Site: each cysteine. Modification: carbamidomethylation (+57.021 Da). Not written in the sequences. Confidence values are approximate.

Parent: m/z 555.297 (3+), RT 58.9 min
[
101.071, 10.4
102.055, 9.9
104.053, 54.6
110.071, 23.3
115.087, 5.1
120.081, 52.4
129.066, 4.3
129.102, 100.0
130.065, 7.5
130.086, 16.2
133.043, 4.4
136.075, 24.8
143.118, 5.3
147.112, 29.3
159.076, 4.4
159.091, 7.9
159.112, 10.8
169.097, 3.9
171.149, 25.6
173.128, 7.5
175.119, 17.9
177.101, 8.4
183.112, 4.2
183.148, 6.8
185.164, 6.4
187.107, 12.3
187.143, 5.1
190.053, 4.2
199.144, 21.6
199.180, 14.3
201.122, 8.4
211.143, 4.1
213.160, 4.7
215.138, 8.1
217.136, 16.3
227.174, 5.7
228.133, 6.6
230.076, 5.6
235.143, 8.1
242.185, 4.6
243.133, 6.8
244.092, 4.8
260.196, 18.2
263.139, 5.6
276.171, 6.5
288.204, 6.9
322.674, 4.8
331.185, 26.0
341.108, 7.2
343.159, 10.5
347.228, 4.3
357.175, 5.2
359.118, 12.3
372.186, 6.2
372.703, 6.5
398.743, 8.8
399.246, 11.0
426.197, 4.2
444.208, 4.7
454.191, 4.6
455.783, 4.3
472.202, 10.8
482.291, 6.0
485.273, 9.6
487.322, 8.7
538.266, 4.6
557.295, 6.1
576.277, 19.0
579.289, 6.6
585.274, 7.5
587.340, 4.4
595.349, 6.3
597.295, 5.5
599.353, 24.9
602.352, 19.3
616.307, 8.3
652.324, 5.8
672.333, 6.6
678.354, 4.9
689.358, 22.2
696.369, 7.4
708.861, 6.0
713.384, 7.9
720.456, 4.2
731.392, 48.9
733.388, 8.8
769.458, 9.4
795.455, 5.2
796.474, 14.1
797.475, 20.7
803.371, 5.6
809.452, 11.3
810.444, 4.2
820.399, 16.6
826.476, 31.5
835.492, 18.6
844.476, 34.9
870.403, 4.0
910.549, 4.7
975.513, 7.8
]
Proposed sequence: GFKQDLMIEDNLLK
Assignment confidence: firm, 99%
Competing matches: -
Mods: none | Chemical formula: C74H122N18O23S | Matched intensity: 47% | Cleavages seen: 9 of 13 | Taxon: Homo sapiens | Residues the ladder does not order: G1-D5
Fragment assignments: {"y1-H2O": 129.10, "immonium M": 104.05, "immonium F": 120.08, "y6": 731.39, "y7": 844.48, "y1": 147.11, "b6": 689.36, "y5": 602.35, "b5": 576.28, "y2": 260.20, "b7": 820.40, "y1-NH3": 130.09, "int EDN": 359.12, "int IEDN": 472.20, "int DNL": 343.16, "immonium Q": 101.07, "immonium E": 102.06, "int KQDL": 485.27, "y4": 487.32, "a2": 177.10, "y6-H2O": 713.38, "y8": 975.51, "int EDN-H2O": 341.11, "b6-NH3": 672.33, "int KQD": 372.19, "b7-NH3": 803.37, "int QDL": 357.18, "y3 2+": 187.14, "y2-H2O": 242.19}

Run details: Species of origin: Homo sapiens. Recorded for this sample: material: ejaculated spermatozoa. The proteins were cleaved with trypsin. The spectra were recorded with HCD fragmentation.